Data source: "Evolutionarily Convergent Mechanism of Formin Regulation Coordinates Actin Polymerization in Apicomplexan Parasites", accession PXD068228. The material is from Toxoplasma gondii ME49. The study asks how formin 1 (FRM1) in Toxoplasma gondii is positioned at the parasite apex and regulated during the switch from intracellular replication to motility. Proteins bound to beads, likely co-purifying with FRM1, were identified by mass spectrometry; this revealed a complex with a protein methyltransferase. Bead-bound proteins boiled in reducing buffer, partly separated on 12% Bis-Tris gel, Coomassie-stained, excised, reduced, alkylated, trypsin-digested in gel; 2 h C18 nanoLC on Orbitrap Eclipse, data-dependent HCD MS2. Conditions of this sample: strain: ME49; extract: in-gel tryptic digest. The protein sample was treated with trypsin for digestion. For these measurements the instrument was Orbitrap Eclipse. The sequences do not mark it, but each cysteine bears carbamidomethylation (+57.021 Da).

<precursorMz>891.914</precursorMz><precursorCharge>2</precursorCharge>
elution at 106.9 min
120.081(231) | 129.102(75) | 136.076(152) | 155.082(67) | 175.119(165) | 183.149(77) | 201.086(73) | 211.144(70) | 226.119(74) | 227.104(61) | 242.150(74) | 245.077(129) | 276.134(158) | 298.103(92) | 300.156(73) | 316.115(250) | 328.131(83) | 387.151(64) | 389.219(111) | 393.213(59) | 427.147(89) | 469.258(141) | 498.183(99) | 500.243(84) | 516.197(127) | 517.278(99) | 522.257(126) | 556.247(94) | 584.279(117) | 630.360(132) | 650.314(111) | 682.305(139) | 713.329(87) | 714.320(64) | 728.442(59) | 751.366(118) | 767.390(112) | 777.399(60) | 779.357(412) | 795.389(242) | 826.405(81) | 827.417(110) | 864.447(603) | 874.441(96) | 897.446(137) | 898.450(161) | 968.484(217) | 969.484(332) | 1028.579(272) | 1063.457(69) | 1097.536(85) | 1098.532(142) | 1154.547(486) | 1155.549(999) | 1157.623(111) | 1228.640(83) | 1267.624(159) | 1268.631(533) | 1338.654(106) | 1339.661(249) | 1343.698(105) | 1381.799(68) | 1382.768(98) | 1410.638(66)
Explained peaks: y1+ +R at 175.119, y3+ +FF at 469.258, y4+ +D at 584.279, y5+ +E at 713.329, y6+ +L at 826.405, y7+ +A at 897.446, y8+ +A at 968.484, y9+ +E at 1097.536, y10+ +G at 1154.547, y11+ +L at 1267.624, y12+ +A at 1338.654, b2+ +EA at 201.086, b3+ +D at 316.115, b5+ +EA at 516.197, b3-H2O+ at 298.103, b4-H2O+ at 427.147, b5-H2O+ at 498.183, ALG internal at 242.150, LGE internal at 300.156, ADEA internal at 387.151, immonium F at 120.081
Assignment: EADEALGEAALEDFFR (prob. 99%)
Molecular formula: C78H115N19O29; Theoretical neutral mass: 1781.8108 Da; Explained intensity: 29%; Source protein: Protoporphyrinogen oxidase (TGME49_272490, S8G9Y6); Position in protein: 886-901; Neutral mass: 1781.813 Da